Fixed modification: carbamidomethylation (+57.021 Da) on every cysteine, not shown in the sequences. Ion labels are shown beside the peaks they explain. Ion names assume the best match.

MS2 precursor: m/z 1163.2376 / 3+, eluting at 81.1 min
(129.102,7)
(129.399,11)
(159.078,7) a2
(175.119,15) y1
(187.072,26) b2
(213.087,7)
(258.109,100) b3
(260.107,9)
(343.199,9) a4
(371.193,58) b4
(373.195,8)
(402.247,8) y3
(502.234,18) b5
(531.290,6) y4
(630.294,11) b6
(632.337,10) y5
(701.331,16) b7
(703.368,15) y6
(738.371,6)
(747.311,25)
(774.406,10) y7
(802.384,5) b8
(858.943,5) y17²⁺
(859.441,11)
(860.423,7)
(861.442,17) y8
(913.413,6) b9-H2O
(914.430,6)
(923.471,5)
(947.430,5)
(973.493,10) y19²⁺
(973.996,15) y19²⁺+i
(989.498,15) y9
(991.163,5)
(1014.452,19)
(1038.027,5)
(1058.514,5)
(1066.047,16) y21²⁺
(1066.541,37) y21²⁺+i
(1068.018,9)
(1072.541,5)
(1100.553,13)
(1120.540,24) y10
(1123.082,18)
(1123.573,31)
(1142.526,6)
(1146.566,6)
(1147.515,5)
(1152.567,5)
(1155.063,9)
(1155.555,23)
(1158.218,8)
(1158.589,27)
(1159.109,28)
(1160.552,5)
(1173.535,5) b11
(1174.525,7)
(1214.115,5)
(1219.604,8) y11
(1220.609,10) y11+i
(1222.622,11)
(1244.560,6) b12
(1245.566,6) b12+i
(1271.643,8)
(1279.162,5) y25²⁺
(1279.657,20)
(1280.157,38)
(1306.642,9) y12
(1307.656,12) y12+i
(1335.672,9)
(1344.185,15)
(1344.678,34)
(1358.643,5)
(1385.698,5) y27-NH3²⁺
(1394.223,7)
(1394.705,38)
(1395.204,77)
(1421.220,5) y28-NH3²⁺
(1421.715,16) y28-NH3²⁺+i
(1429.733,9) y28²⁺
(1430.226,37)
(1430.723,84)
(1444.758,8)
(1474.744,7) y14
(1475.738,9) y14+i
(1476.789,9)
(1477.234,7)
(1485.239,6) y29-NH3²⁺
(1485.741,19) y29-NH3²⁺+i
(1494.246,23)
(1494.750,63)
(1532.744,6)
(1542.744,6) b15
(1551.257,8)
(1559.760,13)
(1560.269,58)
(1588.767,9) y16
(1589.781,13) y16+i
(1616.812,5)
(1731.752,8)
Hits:
  DAALMQATENQALGQTQKGGPASVMQSAATENLR | 0.99
Molecular formula: C142H239N45O53S2
Calculated mass: 3486.6831 Da
Share of listed intensity explained: 40%
Observed mass: 3486.691 Da
Stretches of unproven order: D1-A2, N10-Q11, G14-Q15, T16-Q17, P21-A22, N32-L33

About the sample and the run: Sample conditions: material: tempeh; extract: SDS lysate, S-Trap tryptic peptides. Proteins were proteolysed with trypsin. Fragmentation was carried out by HCD, with Orbitrap Exploris 480 as the instrument.